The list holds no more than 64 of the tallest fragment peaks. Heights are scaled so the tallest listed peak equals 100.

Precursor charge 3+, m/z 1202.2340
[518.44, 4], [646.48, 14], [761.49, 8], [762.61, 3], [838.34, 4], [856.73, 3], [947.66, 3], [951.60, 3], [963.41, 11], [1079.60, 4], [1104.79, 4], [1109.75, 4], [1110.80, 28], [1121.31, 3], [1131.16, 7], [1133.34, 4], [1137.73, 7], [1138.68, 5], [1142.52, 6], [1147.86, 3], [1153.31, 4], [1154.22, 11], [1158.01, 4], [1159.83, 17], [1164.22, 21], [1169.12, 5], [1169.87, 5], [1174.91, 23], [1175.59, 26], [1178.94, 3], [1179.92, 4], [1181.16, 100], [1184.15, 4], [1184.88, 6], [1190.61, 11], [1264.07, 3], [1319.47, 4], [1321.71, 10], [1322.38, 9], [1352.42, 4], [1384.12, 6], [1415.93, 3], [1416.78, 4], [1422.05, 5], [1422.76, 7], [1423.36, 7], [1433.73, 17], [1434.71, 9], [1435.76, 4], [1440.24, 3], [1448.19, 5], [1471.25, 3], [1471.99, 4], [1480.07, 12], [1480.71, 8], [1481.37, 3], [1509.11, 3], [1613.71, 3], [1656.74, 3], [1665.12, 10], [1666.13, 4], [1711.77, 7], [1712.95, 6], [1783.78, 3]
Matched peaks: y5 = 646.48, y6 +D = 761.49, y8 +SD = 963.41, y13 = 1433.73, y20++ = 1133.34, y25++ = 1440.24, b7 = 838.34, b8 +L = 951.60, b9 +Q = 1079.60, b14 = 1711.77, b14++ = 856.73, b26++ = 1480.07, b29++ +VRD = 1665.12, y13-NH3 = 1416.78, y6 isotope = 762.61, y13 isotope = 1434.71, b14 isotope = 1712.95
Rank 1: DVMQNHLLQM[+15.9949]LC[+57.0215]LVAMEKPASTNSDDVRDEK via the M+1 peak (toss-up); or DVMQNHLLQM[+15.9949]LC[+57.0215]LVAMEKPASTN[+0.9840]SDDVRDEK (long shot)
A deamidated peptide is hard to tell from a heavier isotope of the unmodified one.

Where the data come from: Species sampled: Homo sapiens. Proteolytic enzyme: trypsin. Acquisition: CID on LTQ Orbitrap. Fragment masses are of low resolution, good to about 0.5 m/z.